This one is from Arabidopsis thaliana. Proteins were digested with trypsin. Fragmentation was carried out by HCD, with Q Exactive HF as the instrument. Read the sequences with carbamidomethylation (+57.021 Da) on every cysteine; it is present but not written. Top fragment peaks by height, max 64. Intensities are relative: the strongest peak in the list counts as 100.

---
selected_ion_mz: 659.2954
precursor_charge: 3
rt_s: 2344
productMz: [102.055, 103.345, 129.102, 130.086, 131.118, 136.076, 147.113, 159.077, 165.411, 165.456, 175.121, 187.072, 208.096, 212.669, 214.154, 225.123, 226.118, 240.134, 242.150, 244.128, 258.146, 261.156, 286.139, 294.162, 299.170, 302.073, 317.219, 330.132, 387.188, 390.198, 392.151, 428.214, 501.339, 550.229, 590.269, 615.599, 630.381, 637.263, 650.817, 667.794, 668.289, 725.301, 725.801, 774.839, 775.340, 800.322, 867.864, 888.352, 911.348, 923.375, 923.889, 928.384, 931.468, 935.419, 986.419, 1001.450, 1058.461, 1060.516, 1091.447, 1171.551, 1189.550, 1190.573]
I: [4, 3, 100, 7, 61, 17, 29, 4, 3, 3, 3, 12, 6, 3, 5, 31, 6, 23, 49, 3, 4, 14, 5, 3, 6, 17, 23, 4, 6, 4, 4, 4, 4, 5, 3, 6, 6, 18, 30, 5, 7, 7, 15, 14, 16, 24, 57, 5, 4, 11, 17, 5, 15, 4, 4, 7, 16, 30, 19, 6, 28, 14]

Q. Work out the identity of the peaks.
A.
147.113,y_1 +K
261.156,y_2 +N
390.198,y_3 +E
550.229,y_4 +C
637.263,y_5 +S
800.322,y_6 +Y
928.384,y_7 +Q
1091.447,y_8 +Y
667.794,y_10++ +DK
725.301,y_11++ +D
774.839,y_12++ +V
867.864,y_14++ +GE
242.150,b_2 +LQ
299.170,b_3 +G
428.214,b_4 +E
129.102,y_1-H2O
130.086,y_1-NH3
244.128,y_2-NH3
392.151,y_6-NH3++
911.348,y_7-NH3
923.375,y_15-NH3++
225.123,b_2-NH3
214.154,a_2
286.139,int. GEV
330.132,int. VDD
102.055,imm E
136.076,imm Y
775.340,y_12++ M+1

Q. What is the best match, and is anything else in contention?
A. LQGEVDDKYQYSCENK - secure

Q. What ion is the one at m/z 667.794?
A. mz=667.794; ion=y_10++; description=the last 10 residues (DKYQYSCENK), charge 2+

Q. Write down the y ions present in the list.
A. y1, y2, y3, y4, y5, y6, y7, y8, y10, y11, y12 and y14.